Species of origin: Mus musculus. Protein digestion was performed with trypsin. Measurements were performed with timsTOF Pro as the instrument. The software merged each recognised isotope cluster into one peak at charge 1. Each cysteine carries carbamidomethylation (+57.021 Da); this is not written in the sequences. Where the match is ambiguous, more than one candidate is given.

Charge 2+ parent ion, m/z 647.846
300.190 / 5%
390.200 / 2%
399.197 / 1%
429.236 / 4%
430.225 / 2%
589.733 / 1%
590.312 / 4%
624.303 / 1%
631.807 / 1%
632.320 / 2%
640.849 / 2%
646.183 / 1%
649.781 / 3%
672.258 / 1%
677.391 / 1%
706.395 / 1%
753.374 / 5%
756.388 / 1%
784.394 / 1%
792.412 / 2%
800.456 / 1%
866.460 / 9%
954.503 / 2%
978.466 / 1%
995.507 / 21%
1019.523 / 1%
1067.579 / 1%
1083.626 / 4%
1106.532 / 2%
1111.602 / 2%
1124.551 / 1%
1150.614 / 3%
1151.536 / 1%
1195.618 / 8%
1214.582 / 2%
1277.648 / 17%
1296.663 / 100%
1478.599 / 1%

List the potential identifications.
VK(lac)ELYSLNEK - 0.90

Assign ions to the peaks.
y3 390.20 | y5 590.31 | y6 753.37 | y7 866.46 | y8 995.51 | y9 1195.62 | b2 300.19 | b3 429.24 | b6 792.41 | b8 1019.52 | y8-NH3 978.47

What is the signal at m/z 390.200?
m/z 390.200 = y3; the last 3 residues (NEK), charge 1+.

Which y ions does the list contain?
y3, y5, y6, y7, y8 and y9.